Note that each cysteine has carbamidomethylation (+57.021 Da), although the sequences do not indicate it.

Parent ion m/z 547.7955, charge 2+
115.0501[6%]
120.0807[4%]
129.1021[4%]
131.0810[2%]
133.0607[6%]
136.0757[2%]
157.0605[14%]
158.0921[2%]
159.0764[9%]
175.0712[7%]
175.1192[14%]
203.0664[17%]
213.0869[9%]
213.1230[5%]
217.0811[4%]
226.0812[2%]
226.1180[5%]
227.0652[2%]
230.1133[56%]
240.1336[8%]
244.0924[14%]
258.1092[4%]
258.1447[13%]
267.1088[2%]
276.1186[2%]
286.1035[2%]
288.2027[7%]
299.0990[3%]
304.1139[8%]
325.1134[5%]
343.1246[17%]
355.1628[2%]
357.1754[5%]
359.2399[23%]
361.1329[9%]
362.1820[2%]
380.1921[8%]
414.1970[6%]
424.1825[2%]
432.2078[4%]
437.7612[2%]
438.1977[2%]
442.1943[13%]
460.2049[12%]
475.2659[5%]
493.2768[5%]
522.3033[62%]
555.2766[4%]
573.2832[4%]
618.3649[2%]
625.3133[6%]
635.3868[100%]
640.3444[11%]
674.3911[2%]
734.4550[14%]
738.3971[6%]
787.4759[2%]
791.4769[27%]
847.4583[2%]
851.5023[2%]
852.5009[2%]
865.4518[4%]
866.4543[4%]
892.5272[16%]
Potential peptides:
- SN[Deamidated]TGVLYALR	99%
Mods: deamidation on N2 | Matched intensity: 65% | Cleavages seen: 8 of 9 | Species: Homo sapiens | Precursor neutral mass: 1093.576 Da | Residues whose order the peaks leave open: S1-N2
Assigned peaks: y5 = 635.3868, y4 = 522.3033, y7 = 791.4769, y3 = 359.2399, b4-18 = 343.1246, b2 = 203.0664, y8 = 892.5272, y6 = 734.4550, y1 = 175.1192, internal-TGV = 258.1447, b5-18 = 442.1943, b5 = 460.2049, b4 = 361.1329, internal-TG = 159.0764, internal-TGV-18 = 240.1336, b3 = 304.1139, y2 = 288.2027, a2 = 175.0712, a5 = 432.2078, b6-18 = 555.2766, internal-N[Deamidated]T = 217.0811, b6 = 573.2832, b3-18 = 286.1035, imm Y = 136.0757, y1-17 = 158.0921, y8-18^2 = 437.7612, internal-TG-28 = 131.0810, y5-17 = 618.3649, a3 = 276.1186

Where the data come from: Sample source (organism): Homo sapiens. Ion dissociation was performed by HCD.